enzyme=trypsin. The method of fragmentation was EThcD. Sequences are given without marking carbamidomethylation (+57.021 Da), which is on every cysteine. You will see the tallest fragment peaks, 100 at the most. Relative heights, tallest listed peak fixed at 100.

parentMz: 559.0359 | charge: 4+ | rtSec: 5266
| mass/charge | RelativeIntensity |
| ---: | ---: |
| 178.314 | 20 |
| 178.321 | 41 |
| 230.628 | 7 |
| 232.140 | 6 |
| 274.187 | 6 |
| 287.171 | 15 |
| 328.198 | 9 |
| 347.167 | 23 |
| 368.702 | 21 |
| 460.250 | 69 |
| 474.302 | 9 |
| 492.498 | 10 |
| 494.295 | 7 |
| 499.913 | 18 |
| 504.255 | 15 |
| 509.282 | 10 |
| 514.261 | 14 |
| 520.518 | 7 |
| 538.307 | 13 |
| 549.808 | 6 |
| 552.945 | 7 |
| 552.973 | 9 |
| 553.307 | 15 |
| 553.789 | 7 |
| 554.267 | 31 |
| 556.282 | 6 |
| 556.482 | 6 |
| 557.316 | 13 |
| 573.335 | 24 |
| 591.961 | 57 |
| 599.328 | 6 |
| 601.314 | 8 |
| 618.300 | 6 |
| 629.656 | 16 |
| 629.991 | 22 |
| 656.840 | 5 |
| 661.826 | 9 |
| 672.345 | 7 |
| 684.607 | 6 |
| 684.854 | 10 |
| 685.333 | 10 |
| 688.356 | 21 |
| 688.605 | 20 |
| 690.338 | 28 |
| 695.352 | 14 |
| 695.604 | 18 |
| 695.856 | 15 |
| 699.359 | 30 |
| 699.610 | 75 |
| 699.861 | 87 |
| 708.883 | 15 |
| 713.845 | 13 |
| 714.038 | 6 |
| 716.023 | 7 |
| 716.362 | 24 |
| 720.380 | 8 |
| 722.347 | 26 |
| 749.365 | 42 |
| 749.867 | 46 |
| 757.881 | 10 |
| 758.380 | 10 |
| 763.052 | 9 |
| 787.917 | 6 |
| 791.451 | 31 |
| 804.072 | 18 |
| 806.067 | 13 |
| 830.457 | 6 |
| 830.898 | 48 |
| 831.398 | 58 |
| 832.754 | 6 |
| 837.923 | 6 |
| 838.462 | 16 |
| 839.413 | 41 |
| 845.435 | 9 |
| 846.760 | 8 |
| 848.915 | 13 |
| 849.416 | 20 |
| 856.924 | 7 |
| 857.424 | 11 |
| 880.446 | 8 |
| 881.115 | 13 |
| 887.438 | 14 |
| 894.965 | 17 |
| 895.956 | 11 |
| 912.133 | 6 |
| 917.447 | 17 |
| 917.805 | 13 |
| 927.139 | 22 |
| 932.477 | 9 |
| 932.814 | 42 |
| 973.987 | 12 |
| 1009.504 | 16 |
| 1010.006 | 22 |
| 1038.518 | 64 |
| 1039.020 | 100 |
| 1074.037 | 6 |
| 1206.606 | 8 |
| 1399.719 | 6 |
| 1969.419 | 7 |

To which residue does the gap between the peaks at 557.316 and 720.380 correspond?
The step is 163.064; tyrosine (Y) has residue mass 163.063 and matches it.

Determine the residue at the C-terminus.
R, arginine.

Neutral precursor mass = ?
The m/z less the proton mass (1.00728), all multiplied by 4, is 2232.114 Da.

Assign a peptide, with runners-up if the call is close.
AQALHVPGHTPADMAYLIDGR
Reliability: confident
Could also be: nothing close

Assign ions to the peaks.
230.628 -> y4²⁺; 232.140 -> y2; 287.171 -> y5²⁺; 347.167 -> y3; 368.702 -> y6²⁺; 460.250 -> y4; 499.913 -> b15³⁺; 504.255 -> b5-NH3; 538.307 -> c5; 554.267 -> b16³⁺; 557.316 -> z5; 573.335 -> y5; 591.961 -> b17³⁺; 599.328 -> c12²⁺; 629.656 -> b18³⁺; 629.991 -> b18³⁺+i; 656.840 -> c13²⁺; 661.826 -> y12²⁺; 713.845 -> b14²⁺; 716.023 -> z20³⁺; 720.380 -> z6; 722.347 -> z13²⁺; 749.365 -> b15²⁺; 749.867 -> b15²⁺+i; 757.881 -> c15²⁺; 758.380 -> c15²⁺+i; 791.451 -> c8; 830.898 -> b16²⁺; 831.398 -> b16²⁺+i; 839.413 -> c16²⁺; 848.915 -> z16²⁺; 849.416 -> z16²⁺+i; 856.924 -> y16²⁺; 857.424 -> y16²⁺+i; 887.438 -> b17²⁺; 895.956 -> c17²⁺; 917.447 -> z17²⁺; 973.987 -> z18²⁺; 1009.504 -> z19²⁺; 1010.006 -> c19²⁺; 1038.518 -> c20²⁺; 1039.020 -> c20²⁺+i

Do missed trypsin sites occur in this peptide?
No site was missed.

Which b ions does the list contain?
b14, b15, b16, b17 and b18.

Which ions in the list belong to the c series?
c5, c8, c12, c13, c15, c16, c17, c19 and c20.

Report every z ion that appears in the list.
z5, z6, z13, z16, z17, z18, z19 and z20.